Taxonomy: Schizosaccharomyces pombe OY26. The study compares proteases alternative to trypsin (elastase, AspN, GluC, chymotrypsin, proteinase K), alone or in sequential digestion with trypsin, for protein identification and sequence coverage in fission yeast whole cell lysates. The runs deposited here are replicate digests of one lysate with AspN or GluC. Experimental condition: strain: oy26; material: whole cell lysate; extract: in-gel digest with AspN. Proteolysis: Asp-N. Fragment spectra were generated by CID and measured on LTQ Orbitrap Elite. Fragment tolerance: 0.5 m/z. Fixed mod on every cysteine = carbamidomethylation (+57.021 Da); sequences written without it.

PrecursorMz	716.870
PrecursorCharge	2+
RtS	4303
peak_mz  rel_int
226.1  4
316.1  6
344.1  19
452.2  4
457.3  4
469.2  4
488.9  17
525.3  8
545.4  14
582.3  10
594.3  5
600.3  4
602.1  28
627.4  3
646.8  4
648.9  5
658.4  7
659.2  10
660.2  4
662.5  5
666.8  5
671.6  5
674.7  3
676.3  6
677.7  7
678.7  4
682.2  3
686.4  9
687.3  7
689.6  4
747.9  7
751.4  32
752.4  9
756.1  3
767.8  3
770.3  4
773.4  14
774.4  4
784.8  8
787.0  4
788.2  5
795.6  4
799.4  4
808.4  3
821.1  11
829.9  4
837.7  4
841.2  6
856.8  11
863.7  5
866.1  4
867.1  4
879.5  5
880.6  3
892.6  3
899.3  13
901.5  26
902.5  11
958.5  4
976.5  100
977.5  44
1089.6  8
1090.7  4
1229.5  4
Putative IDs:
* DDILPKPESFSKG 0.99
Mods: none; Calculated mass: 1431.7246 Da; Source protein: Bifunctional purine biosynthetic protein ADE1 (ade1, P20772); Protein positions: 598-610; Taxon: Schizosaccharomyces pombe; Measured neutral mass: 1431.725 Da
Explained peaks:
a(3) 316.1
b(3) 344.1
b(4) 457.3
y(9)(2+) 488.9
y(5) 525.3
y(10)(2+) 545.4
y(11)(2+) 602.1
y(12)(2+) 659.2
b(6) 682.2
y(7) 751.4
y(7) isotope 752.4
y(8) 879.5
y(8) isotope 880.6
y(9)-H2O 958.5
y(9) 976.5
y(9) isotope 977.5
y(10) 1089.6
y(10) isotope 1090.7
b(11) 1229.5